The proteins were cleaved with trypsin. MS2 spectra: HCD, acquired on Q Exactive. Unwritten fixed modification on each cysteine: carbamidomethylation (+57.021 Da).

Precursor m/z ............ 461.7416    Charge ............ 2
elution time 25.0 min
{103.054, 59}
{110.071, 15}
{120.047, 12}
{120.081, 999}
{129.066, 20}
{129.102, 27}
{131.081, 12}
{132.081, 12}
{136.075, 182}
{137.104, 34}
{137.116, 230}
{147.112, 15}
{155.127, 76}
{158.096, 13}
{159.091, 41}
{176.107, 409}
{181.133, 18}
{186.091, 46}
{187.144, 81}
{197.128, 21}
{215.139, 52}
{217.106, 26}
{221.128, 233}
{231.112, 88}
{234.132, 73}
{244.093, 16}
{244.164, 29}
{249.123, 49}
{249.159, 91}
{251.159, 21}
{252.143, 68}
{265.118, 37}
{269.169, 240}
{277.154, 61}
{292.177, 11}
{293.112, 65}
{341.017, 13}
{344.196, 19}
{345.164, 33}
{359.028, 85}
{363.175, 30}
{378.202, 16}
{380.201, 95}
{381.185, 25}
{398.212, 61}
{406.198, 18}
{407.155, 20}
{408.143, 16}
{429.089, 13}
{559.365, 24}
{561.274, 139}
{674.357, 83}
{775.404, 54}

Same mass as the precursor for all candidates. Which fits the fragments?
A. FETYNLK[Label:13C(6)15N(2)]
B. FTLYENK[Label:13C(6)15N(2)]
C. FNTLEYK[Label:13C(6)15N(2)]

(B)

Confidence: secure
Fragment matches: immonium F = 120.081; immonium Y = 136.075; y1-H2O = 137.116; y1 = 155.127; internal TL-CO = 187.144; internal TL-H2O = 197.128; internal TL = 215.139; a2 = 221.128; b2-H2O = 231.112; internal EN = 244.093; b2 = 249.123; internal LY-CO = 249.159; y2-H2O = 251.159; y2-NH3 = 252.143; internal YE-CO = 265.118; y2 = 269.169; internal LY = 277.154; internal YE = 293.112; b3-H2O = 344.196; internal TLY = 378.202; y3-H2O = 380.201; y3-NH3 = 381.185; y3 = 398.212; internal LYE = 406.198; internal YEN = 407.155; y4 = 561.274; y5 = 674.357; y6 = 775.404